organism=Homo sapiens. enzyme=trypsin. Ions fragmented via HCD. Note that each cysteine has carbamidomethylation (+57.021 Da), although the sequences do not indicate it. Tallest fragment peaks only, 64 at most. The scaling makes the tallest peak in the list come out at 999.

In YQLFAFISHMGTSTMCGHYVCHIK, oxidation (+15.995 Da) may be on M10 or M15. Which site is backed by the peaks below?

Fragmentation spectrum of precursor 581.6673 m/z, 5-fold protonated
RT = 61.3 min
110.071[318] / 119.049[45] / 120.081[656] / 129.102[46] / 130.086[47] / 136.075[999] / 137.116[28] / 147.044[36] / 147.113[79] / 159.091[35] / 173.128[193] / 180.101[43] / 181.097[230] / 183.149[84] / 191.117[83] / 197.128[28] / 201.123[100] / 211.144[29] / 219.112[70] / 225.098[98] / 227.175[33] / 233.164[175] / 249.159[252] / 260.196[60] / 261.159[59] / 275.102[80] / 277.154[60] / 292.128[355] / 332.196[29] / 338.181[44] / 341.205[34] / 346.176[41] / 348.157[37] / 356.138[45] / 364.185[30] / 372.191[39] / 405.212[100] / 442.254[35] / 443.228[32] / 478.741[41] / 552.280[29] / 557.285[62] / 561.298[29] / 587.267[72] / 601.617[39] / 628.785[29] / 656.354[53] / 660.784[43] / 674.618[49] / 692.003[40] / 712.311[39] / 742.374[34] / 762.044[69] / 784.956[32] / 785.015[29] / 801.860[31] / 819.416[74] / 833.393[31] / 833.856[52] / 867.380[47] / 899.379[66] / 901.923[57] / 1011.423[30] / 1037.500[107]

The site is M15, and the peptide is written YQLFAFISHMGTSTM(+15.99)CGHYVCHIK. Putting the modification on M15 matches y10++ at 660.784 and y14++ at 833.856; putting it on M10 does not.

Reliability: high
Ions assigned: 110.071 H immonium | 120.081 F immonium | 129.102 y1-H2O | 130.086 y1-NH3 | 136.075 Y immonium | 147.113 y1 | 173.128 int. IS-CO | 191.117 int. FA-CO | 201.123 int. IS | 219.112 int. FA | 225.098 int. SH | 233.164 int. LF-CO | 260.196 y2 | 261.159 int. LF | 275.102 b2-NH3 | 292.128 b2 | 332.196 int. LFA | 338.181 int. ISH | 356.138 int. SHM | 405.212 b3 | 478.741 y7++ | 552.280 b4 | 557.285 y4 | 587.267 y9++ | 628.785 y10-CH4SO++ | 656.354 y5 | 660.784 y10++ | 674.618 y17+++ | 712.311 y18+++ | 785.015 y20+++ | 801.860 y14-CH4SO++ | 819.416 y6 | 833.856 y14++ | 867.380 y15-CH4SO++ | 899.379 y15++ | 1011.423 y17++